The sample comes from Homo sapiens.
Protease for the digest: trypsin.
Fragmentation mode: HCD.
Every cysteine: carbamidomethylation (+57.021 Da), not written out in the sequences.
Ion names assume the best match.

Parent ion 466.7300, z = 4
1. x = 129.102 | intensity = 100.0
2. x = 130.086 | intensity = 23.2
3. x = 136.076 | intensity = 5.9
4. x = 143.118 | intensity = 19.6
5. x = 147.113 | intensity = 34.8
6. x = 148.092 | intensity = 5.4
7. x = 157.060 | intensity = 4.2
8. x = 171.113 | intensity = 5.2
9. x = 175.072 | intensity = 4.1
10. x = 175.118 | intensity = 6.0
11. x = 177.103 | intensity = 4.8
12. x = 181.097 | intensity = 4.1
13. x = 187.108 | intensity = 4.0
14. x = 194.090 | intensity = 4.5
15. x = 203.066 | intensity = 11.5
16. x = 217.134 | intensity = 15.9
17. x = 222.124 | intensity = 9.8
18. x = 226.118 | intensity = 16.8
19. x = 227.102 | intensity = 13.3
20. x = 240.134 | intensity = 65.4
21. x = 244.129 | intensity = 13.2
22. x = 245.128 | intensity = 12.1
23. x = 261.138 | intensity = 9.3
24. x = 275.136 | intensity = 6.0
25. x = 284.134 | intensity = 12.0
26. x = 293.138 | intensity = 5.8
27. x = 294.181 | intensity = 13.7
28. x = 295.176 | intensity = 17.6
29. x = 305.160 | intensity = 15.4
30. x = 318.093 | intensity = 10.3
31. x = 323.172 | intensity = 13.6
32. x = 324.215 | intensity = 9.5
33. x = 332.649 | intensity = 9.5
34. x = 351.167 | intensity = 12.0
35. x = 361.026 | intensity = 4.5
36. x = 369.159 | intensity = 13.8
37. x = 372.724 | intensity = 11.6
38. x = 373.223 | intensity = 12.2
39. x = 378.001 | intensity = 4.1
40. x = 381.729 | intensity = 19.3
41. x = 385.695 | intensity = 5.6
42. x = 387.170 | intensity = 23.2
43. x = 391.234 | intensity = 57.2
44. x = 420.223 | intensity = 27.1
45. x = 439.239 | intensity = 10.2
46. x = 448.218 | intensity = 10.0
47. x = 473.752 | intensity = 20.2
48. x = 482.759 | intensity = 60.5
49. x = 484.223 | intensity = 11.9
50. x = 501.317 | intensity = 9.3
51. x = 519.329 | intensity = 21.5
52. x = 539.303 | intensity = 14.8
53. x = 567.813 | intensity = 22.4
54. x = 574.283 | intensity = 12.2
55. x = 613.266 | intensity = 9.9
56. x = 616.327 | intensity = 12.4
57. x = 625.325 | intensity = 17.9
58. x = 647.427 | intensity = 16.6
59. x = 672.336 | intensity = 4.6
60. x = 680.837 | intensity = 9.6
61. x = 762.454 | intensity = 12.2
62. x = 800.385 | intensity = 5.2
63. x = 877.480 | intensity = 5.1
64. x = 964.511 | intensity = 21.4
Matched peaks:
- 147.113: y1
- 294.181: y2
- 391.234: y3
- 519.329: y4
- 647.427: y5
- 324.215: y5^2
- 762.454: y6
- 381.729: y6^2
- 877.480: y7
- 439.239: y7^2
- 964.511: y8
- 482.759: y8^2
- 539.303: y9^2
- 567.813: y10^2
- 625.325: y11^2
- 129.102: y1-H2O
- 130.086: y1-NH3
- 373.223: y3-H2O
- 501.317: y4-H2O
- 372.724: y6-H2O^2
- 473.752: y8-H2O^2
- 680.837: y12-H2O^2
- 240.134: b2-H2O
- 143.118: internal GL-CO
- 171.113: internal GL
- 175.072: internal SD-CO
- 203.066: internal SD
- 217.134: internal PF-CO
- 227.102: internal PE
- 244.129: internal DK
- 245.128: internal PF
- 318.093: internal SDD
Best hit: Q[+0.9840]KMPEDGLSDDKKPFK (prob. 75%) / QKMPEDGLSDDKKPFK as its M+1 isotope (prob. 15%)
The 1 Da shift has two readings: isotope or deamidation.
Measured neutral mass: 1862.891 Da